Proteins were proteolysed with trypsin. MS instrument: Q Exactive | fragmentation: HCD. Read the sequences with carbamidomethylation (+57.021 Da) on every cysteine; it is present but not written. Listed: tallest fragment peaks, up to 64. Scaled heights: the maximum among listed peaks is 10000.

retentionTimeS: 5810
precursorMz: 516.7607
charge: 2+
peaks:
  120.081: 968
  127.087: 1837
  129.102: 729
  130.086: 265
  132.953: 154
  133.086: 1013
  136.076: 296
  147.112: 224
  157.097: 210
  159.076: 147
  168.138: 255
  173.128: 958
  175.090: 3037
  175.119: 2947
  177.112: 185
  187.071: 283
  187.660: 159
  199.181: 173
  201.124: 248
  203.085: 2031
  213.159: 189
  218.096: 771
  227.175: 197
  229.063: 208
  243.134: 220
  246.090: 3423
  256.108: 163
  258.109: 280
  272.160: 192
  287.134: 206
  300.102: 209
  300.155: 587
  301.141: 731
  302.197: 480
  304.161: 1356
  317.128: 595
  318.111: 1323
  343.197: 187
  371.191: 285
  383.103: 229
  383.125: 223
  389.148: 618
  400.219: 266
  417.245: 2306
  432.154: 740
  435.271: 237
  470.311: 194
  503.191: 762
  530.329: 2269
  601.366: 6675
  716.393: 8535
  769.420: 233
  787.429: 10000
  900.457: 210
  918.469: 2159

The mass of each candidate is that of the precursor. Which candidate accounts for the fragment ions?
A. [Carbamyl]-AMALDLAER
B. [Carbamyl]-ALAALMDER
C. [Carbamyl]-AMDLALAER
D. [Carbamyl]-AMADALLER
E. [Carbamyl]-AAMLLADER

D.

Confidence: 85%
Identified fragments: int. AD-CO (159.076), int. MA-CO (175.090), y1 (175.119), int. AD (187.071), int. LL-CO (199.181), int. MA (203.085), a2 (218.096), int. LL (227.175), int. LE (243.134), b2 (246.090), int. ADA (258.109), y2-NH3 (287.134), int. DAL (300.155), y2 (304.161), b3 (317.128), int. MAD (318.111), int. ADAL (371.191), int. MADA (389.148), y3-NH3 (400.219), y3 (417.245), b4 (432.154), b5 (503.191), y4 (530.329), y5 (601.366), y6 (716.393), y7-H2O (769.420), y7 (787.429), y8-H2O (900.457), y8 (918.469)